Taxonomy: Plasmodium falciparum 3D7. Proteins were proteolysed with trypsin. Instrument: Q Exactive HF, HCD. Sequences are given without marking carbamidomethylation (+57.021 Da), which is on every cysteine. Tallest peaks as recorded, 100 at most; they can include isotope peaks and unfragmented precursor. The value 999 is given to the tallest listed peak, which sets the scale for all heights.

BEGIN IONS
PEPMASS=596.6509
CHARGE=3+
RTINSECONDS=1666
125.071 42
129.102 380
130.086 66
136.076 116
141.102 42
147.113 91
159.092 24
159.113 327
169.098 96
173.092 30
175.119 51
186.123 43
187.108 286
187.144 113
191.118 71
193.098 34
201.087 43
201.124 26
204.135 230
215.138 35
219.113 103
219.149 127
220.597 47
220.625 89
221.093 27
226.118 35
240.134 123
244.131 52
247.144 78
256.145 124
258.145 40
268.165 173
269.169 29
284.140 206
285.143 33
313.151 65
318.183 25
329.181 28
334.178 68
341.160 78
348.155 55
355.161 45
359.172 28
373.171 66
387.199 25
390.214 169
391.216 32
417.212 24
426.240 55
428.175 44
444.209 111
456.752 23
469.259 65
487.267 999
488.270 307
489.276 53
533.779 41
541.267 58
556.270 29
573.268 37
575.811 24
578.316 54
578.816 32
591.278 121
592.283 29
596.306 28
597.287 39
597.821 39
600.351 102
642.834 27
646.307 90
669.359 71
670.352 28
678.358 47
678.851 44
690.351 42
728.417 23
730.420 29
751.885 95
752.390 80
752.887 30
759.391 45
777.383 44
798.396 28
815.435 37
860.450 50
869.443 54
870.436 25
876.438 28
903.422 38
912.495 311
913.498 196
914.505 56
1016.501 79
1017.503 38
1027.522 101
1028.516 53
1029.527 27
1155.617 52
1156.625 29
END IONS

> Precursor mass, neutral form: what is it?
It comes to 1786.931 Da, via (m/z − 1.00728) × 3.

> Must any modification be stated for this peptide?
The answer is no.

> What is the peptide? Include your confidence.
VSVFAEKDPSQIPWGK
Confidence: 99%

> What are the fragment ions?
- y1-H2O, 129.102
- y1-NH3, 130.086
- y1, 147.113
- imm(W), 159.092
- a2, 159.113
- b2-H2O, 169.098
- int AE-CO, 173.092
- y2-H2O, 186.123
- b2, 187.108
- int FA-CO, 191.118
- int AE, 201.087
- y2, 204.135
- int FA, 219.113
- int VF-CO, 219.149
- int EK-H2O, 240.134
- int KD, 244.131
- int VF, 247.144
- int PW-CO, 256.145
- int EK, 258.145
- b3-H2O, 268.165
- b3-H2O+i, 269.169
- int PW, 284.140
- int PW+i, 285.143
- int PSQ, 313.151
- int VFA, 318.183
- int AEK, 329.181
- int SVF, 334.178
- int PWG, 341.160
- int FAE, 348.155
- int EKD-H2O, 355.161
- int EKD, 373.171
- y3, 390.214
- y3+i, 391.216
- int DPSQ, 428.175
- int AEKD, 444.209
- y8²⁺, 456.752
- y4-H2O, 469.259
- y4, 487.267
- y4+i, 488.270
- y4+2i, 489.276
- y10²⁺, 578.316
- y10²⁺+i, 578.816
- y5, 600.351
- y11²⁺, 642.834
- y12²⁺, 678.358
- y13²⁺, 751.885
- y13²⁺+i, 752.390
- y13²⁺+2i, 752.887
- y7, 815.435
- y8, 912.495
- y8+i, 913.498
- y8+2i, 914.505
- y9, 1027.522
- y9+i, 1028.516
- y9+2i, 1029.527
- y10, 1155.617
- y10+i, 1156.625

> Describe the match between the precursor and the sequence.
The theoretical value, m/z 596.6491, yields a relative error of +3.1 ppm.

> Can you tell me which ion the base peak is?
Peak m/z 487.267 -> y4: the last 4 residues (PWGK), charge 1+.

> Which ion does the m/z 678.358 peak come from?
The peak at m/z 678.358 belongs to y12²⁺, i.e. the last 12 residues (AEKDPSQIPWGK), charge 2+.

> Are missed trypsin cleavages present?
1 in total, after K7.